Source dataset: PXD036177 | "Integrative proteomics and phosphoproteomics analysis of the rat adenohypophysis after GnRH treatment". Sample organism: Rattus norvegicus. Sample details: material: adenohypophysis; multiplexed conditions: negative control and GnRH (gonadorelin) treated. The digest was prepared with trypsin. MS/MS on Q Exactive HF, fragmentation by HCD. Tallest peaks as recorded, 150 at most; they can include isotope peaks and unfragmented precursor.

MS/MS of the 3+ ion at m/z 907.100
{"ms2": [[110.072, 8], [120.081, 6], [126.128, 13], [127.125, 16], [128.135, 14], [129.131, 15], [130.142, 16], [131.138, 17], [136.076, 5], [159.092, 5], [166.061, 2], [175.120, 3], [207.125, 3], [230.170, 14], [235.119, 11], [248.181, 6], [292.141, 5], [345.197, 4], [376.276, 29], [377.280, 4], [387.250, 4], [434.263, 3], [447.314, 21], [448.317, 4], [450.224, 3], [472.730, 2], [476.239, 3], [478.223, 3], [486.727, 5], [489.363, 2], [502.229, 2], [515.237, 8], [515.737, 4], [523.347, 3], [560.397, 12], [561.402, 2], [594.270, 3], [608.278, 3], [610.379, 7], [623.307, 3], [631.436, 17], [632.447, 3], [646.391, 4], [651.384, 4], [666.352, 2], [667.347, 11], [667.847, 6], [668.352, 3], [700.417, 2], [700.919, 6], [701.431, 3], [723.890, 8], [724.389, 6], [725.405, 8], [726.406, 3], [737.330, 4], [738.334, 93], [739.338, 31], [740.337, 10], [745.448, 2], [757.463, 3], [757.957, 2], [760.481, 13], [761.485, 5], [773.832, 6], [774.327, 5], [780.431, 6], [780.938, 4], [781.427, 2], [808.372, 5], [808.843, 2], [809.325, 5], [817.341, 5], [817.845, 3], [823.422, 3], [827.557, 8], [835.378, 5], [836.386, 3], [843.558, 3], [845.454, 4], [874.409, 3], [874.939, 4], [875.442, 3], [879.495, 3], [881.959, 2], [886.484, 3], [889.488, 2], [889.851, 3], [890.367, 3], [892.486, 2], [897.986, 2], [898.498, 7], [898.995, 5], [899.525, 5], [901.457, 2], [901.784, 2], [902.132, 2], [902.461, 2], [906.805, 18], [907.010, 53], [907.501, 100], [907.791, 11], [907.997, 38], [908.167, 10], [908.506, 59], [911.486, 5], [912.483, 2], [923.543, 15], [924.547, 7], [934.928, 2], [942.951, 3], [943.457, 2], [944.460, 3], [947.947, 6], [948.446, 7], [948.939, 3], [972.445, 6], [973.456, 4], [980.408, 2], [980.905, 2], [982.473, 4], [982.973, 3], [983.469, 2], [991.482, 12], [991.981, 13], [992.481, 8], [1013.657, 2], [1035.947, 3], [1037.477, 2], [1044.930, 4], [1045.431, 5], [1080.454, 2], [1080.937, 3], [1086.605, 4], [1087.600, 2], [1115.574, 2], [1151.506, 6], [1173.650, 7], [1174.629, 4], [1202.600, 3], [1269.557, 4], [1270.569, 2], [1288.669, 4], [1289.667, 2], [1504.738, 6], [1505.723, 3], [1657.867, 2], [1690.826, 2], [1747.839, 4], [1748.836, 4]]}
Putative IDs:
  [TMT6plex]-DMFDPHGWSEDSYYEALAK[TMT6plex]: 99%
Mods: a TMT 6/10/11-plex tag on the N-terminus and a TMT 6/10/11-plex tag on K19 | Matched intensity: 49% | Cleavages seen: 17 of 18 | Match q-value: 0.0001 | Measured neutral mass: 2718.278 Da | Stretches of unproven order: S9-E10
Peak annotations:
738.33 b4
739.34 b4 iso1
376.28 y1
447.31 y2
131.14 reporter ion
631.44 y4
127.13 reporter ion
130.14 reporter ion
129.13 reporter ion
923.54 y6
230.17 whole tag
128.14 reporter ion
126.13 reporter ion
760.48 y5
991.98 y15^2 iso1
991.48 y15^2
560.40 y3
235.12 internal PH
740.34 b4 iso2
515.24 b7^2
110.07 imm H
992.48 y15^2 iso2
924.55 y6 iso1
120.08 imm F
972.45 b6
1504.74 y11
773.83 b11^2
817.34 b12^2
159.09 imm W
761.49 y5 iso1
1045.43 b15^2 iso1
486.73 b6^2
774.33 b11^2 iso1
292.14 internal PHG
136.08 imm Y
1044.93 b15^2
1086.61 y7
515.74 b7^2 iso1
1288.67 y9
1747.84 y13
377.28 y1 iso1
973.46 b6 iso1
1748.84 y13 iso1
345.20 b1
982.47 y15-H2O^2
448.32 y2 iso1
942.95 y14^2
207.13 internal PH-CO
982.97 y15-H2O^2 iso1
817.85 b12^2 iso1
623.31 b3
608.28 b8^2
476.24 b2
478.22 internal PHGW
561.40 y3 iso1
943.46 y14^2 iso1
980.91 b14^2 iso1
1289.67 y9 iso1
1080.45 b16^2
980.41 b14^2
983.47 y15-H2O^2 iso2
1087.60 y7 iso1
1690.83 y12